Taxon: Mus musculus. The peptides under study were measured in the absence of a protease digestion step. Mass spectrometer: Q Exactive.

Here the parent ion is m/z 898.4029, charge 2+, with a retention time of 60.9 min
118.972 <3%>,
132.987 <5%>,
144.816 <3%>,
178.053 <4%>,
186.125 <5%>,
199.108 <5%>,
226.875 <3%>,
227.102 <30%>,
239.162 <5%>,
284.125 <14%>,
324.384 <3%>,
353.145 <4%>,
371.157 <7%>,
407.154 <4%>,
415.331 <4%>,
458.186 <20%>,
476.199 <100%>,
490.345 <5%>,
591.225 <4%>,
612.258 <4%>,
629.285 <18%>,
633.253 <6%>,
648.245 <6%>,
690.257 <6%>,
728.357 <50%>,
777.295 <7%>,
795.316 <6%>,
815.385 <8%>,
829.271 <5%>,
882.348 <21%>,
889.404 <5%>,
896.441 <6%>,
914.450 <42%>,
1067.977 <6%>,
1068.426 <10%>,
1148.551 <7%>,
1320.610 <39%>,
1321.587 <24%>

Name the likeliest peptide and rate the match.
GKEDQAVSVSFGDPEGSS
Match confidence: 99%
Other contenders: n/a

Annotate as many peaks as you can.
186.125 b2, 199.108 PE-CO internal, 227.102 PE internal, 284.125 PEG internal, 371.157 PEGS internal, 407.154 SFGD internal, 458.186 y5-H2O, 476.199 y5, 591.225 y6, 612.258 b6-NH3, 629.285 b6, 648.245 y7, 728.357 b7, 777.295 y8-H2O, 795.316 y8, 815.385 b8, 882.348 y9, 889.404 prec-H2O++, 896.441 b9-H2O, 914.450 b9, 1148.551 b11, 1320.610 b13

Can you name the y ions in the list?
y5, y6, y7, y8 and y9.

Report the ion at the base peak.
m/z 476.199, ion y5, the last 5 residues (PEGSS), charge 1+.